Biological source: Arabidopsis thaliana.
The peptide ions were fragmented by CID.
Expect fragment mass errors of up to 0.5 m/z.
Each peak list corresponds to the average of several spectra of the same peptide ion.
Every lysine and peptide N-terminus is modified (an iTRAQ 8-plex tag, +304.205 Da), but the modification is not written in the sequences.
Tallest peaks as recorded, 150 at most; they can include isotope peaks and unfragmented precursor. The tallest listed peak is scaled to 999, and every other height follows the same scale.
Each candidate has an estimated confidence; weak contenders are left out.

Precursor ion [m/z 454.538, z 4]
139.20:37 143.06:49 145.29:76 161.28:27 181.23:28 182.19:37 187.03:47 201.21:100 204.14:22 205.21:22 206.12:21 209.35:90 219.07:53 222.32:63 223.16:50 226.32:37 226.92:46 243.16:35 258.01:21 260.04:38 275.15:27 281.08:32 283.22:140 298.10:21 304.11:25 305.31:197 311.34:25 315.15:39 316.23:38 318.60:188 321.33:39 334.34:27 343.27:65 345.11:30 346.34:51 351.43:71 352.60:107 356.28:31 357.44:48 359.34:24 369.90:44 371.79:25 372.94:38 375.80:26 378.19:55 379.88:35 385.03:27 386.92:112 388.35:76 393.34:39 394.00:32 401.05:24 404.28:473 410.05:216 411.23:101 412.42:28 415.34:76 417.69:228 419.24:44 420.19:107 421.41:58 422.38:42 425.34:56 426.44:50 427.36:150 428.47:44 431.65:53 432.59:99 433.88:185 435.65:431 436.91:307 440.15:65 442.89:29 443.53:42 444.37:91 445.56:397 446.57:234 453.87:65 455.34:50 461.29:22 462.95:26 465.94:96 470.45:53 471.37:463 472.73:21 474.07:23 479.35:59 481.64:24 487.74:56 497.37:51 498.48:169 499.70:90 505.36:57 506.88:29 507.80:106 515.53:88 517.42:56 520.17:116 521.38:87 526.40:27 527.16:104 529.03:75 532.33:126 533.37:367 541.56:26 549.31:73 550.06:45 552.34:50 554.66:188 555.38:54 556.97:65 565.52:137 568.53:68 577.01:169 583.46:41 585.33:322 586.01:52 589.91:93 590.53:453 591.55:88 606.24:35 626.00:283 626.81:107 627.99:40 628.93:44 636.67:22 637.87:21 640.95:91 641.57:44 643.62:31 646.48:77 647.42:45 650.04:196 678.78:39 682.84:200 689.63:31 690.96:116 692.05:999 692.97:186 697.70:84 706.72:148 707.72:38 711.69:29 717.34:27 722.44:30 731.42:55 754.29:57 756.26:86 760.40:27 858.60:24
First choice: VLELVHIAANK
Reliability: 0.99
Mods: only the fixed ones
Formula: C69[13C]14H143N21[15N]2O21
Theoretical neutral mass: 1814.1239 Da
Explained intensity: 24%
Cleavages seen: 8 of 10
Source protein: Serine hydroxymethyltransferase 2, mitochondrial (SHM2, Q94C74)
Residues: 404-414
Species: Arabidopsis thaliana
Order not fixed by the main ion series: L4-V5, I7-A8
Ions assigned: 283.22: y2^2, 404.28: b1, 433.88: y9^3, 471.37: y10^3, 498.48: b6^2, 517.42: b2, 565.52: y2, 585.33: y8^2, 590.53: b8^2, 626.00: b9^2, 646.48: b3, 650.04: y9^2, 682.84: b10^2, 706.72: y10^2, 858.60: b5